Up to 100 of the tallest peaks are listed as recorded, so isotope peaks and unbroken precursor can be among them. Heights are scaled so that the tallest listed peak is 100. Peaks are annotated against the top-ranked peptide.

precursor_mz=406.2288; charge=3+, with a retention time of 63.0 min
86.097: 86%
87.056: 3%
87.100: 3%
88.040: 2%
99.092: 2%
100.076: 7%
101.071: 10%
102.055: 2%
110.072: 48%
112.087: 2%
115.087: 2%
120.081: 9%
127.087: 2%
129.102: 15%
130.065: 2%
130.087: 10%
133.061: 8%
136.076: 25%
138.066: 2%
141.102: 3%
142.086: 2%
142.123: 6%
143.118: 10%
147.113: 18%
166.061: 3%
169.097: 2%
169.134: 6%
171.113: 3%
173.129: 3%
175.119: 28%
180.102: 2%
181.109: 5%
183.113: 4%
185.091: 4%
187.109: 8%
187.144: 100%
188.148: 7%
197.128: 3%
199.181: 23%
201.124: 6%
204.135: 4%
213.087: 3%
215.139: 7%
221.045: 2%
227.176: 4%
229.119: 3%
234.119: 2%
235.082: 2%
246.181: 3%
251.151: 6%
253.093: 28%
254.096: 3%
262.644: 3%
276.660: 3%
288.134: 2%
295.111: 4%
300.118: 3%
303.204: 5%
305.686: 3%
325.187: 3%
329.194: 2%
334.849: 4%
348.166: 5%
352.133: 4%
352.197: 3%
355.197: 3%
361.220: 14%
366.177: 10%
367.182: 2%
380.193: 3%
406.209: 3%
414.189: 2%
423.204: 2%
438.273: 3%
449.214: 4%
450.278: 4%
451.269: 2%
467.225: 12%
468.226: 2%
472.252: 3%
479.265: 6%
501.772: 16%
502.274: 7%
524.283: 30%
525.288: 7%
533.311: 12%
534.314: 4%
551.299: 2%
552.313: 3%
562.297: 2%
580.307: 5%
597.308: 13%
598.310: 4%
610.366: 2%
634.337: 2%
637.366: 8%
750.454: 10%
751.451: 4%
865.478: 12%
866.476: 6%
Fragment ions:
175.119 → y1
361.220 → y2
524.283 → y3
262.644 → y3(2+)
637.366 → y4
750.454 → y5
865.478 → y6
501.772 → y7(2+)
334.849 → y7(3+)
215.139 → b2
352.197 → b3
467.225 → b4
234.119 → b4(2+)
580.307 → b5
197.128 → b2-H2O
449.214 → b4-H2O
562.297 → b5-H2O
187.144 → a2
552.313 → a5
199.181 → int(LL-CO)
201.124 → int(DL-CO)
227.176 → int(LL)
229.119 → int(DL)
251.151 → int(IH)
253.093 → int(HD)
366.177 → int(IHD)
479.265 → int(IHDL)
86.097 → imm L/I
88.040 → imm D
110.072 → imm H
112.087 → imm R-NH3
136.076 → imm Y
87.100 → imm L/I 13C
188.148 → a2 13C
254.096 → int(HD) 13C
367.182 → int(IHD) 13C
468.226 → b4 13C
502.274 → y7(2+) 13C
525.288 → y3 13C
751.451 → y5 13C
866.476 → y6 13C
Ranked matches:
1. TIHDLLYK(cm)R	75%

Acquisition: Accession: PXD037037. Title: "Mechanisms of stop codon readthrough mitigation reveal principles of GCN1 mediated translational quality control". The study covers Caenorhabditis elegans and Homo sapiens. Enzyme: trypsin. Mass spectrometer: Q Exactive HF. Fragmentation method: HCD.